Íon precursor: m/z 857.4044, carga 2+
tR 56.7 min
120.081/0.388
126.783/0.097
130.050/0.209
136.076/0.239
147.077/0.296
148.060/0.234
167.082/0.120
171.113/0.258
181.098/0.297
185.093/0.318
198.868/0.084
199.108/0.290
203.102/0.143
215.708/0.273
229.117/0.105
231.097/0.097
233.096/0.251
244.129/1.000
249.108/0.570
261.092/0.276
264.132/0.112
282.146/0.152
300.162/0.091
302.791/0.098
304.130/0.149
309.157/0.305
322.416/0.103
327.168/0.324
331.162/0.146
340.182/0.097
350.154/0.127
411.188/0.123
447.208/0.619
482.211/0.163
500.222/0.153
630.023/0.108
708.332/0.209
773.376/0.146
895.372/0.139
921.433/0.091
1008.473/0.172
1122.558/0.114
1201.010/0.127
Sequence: EMVGTYIFPTQPTTE
P(correct): 0.85
Chemical formula: C77H116N16O26S
Precursor mass error: -1.5 ppm
Cleavages seen: 6 of 14
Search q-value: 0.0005
Precursor neutral mass: 1712.794 Da
Termini: one end was not made by the enzyme
Residues whose order the peaks leave open: E1-M2, V3-F8, P9-Q11
Ions assigned: imm. F 120.081, y1-H2O+ 130.050, imm. Y 136.076, y1+ 148.060, y2-H2O+ 231.097, a2+ 233.096, y2+ 249.108, b2+ 261.092, PTQ-H2O internal 309.157, PTQ internal 327.168, y3+ 350.154, y4+ 447.208, b5-H2O+ 500.222, y7+ 773.376

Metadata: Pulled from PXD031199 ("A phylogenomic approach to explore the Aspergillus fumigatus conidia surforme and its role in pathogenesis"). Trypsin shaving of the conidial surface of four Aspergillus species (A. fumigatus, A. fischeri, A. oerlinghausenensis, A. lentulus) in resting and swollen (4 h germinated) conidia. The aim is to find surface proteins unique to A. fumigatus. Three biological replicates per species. The sample: material: conidial surface peptides (trypsin shaving); medium: potato dextrose agar. Enzyme: trypsin. The mass spectrometer was Q Exactive HF.